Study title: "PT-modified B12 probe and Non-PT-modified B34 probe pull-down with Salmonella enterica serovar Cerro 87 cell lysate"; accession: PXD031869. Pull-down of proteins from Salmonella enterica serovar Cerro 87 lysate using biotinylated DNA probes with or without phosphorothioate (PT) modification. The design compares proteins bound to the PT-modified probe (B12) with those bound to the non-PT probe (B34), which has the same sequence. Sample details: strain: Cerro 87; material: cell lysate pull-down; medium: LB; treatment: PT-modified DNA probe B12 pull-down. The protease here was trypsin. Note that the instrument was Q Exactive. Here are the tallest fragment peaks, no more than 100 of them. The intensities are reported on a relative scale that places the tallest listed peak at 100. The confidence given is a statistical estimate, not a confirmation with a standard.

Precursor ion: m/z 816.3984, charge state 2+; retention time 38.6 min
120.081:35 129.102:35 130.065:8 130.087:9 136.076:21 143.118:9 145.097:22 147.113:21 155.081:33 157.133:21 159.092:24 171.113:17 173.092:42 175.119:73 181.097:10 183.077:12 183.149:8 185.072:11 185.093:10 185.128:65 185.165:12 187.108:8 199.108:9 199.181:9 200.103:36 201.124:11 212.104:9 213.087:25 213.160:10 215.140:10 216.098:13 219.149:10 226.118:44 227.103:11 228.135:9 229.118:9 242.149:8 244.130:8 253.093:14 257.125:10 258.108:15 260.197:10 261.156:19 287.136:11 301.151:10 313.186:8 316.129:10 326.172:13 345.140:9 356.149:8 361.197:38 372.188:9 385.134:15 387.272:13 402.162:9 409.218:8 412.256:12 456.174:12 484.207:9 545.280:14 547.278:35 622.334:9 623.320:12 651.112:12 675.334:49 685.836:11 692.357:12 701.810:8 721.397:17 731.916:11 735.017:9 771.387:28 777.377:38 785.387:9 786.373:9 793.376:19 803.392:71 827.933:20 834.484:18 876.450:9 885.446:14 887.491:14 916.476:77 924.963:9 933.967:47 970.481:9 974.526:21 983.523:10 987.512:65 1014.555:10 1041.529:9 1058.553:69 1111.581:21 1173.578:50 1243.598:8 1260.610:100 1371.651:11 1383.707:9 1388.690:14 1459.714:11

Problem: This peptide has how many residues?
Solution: 14 amino acid residues.

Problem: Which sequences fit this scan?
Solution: ATAQSDAALQQWWR (0.99)

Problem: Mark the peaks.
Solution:
a2 145.097
b2-H2O 155.081
internal-AL-CO 157.133
immonium W 159.092
b2 173.092
y1 175.119
internal-AL 185.128
internal-AQ 200.103
internal-QS 216.098
b3-H2O 226.118
internal-LQ 242.149
b3 244.130
internal-QQ 257.125
internal-DAA 258.108
internal-AQS 287.136
internal-TAQ 301.151
internal-ALQ 313.186
internal-SDAA 345.140
y2 361.197
b4 372.188
internal-AQSD 402.162
y3 547.278
y4 675.334
y11-H2O 2+ 685.836
y5-NH3 786.373
y5 803.392
y6 916.476
y7-NH3 970.481
y7 987.512
y8-NH3 1041.529
y8 1058.553
y9 1173.578
y10-NH3 1243.598
y10 1260.610
y11-NH3 1371.651
y12 1459.714